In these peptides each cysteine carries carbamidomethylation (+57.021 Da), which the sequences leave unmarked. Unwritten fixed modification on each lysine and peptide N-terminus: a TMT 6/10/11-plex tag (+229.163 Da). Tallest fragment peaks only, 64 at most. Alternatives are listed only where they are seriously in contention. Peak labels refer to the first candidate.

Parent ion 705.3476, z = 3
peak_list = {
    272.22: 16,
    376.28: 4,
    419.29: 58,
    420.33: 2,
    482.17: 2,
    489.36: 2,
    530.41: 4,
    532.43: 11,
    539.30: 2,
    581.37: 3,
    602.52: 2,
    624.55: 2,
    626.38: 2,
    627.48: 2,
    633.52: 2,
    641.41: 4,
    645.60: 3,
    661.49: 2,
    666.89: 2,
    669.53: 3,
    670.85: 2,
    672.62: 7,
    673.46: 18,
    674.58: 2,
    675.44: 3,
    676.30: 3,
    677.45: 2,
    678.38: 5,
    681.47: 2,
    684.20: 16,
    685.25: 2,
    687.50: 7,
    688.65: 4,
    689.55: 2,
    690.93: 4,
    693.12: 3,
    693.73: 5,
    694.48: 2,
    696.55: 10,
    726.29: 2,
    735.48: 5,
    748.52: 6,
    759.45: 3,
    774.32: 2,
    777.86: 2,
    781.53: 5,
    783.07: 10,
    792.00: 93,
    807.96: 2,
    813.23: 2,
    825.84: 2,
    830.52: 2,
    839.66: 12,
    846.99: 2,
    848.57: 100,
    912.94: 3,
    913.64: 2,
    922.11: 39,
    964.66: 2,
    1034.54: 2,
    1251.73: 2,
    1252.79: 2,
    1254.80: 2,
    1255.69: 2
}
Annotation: y2 +PR 272.22; y3 +F 419.29; y4 +L 532.43; y5 +I 645.60; y6 +N 759.45; y10(2+) 633.52; y11(2+) +T 684.20; b5 748.52; b10(2+) 678.38; b11(2+) +N 735.48; b12(2+) +I 792.00; b13(2+) +L 848.57; b14(2+) +F 922.11; b12-18(2+) 783.07; b13-18(2+) 839.66; b14-18(2+) 912.94; y3 iso1 420.33
Rank 1: STTTQTDM[+15.9949]DENILFPR
Chance of being right: 0.99
Error: +0.4 ppm | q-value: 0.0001 | Precursor neutral mass: 2113.021 Da | Residues the ladder does not order: S1-Q5, D7-E10, P15-R16

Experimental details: Organism(s): Homo sapiens. The sample: run type: fraction series; strain: Jurkat; material: cells; health: T-cell acute lymphoblastic leukemia cell line; time: 4 hours; tmt channels: vehicle (DMSO) x3, ALV1 1 µM, ALV2 1 µM; fraction: 17. The proteins underwent trypsin digestion. Fragmentation was carried out by CID, with Orbitrap Fusion Lumos as the instrument. Expect fragment mass errors of up to 0.5 m/z.